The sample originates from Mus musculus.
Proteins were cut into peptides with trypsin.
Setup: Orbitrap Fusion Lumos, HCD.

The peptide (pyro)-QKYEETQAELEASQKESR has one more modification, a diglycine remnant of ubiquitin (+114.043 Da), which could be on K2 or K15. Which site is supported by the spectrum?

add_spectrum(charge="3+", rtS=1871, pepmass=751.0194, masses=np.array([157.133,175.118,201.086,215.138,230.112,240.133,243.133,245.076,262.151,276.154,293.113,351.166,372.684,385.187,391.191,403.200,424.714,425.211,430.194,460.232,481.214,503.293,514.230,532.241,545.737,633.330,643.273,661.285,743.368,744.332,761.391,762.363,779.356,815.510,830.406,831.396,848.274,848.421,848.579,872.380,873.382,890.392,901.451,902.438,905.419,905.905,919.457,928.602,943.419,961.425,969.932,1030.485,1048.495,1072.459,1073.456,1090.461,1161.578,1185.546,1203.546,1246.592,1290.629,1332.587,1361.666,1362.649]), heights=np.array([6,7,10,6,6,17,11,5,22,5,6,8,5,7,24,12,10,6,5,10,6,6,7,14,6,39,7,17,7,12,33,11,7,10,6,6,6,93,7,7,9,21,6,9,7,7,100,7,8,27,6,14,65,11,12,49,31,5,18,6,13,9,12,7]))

Compatible with y6+ at 848.421, y7+ at 919.457 and y8+ at 1048.495: K15. Not compatible: K2. Assigned site K15: (pyro)-QKYEETQAELEASQK(gg)ESR.

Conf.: 0.99
Marked peaks:
y1+: 175.118
internal AE: 201.086
internal EL-CO: 215.138
internal TQ: 230.112
b2+: 240.133
internal EL: 243.133
y2+: 262.151
internal YE: 293.113
y5-NH3++: 372.684
b3-H2O+: 385.187
y3+: 391.191
b3+: 403.200
y6++: 424.714
internal ETQA: 430.194
y7++: 460.232
b8++: 481.214
b4-H2O+: 514.230
b4+: 532.241
b9++: 545.737
y4+: 633.330
b5-H2O+: 643.273
b5+: 661.285
y5-H2O+: 743.368
b6-H2O+: 744.332
y5+: 761.391
y6-H2O+: 830.406
y6-NH3+: 831.396
y6+: 848.421
b7-H2O+: 872.380
b7+: 890.392
y7-H2O+: 901.451
y7-NH3+: 902.438
y7+: 919.457
b8-H2O+: 943.419
b8+: 961.425
y8-H2O+: 1030.485
y8+: 1048.495
b9-H2O+: 1072.459
b9-NH3+: 1073.456
b9+: 1090.461
y9+: 1161.578
b10-H2O+: 1185.546
b10+: 1203.546
y10+: 1290.629
b11+: 1332.587
y11+: 1361.666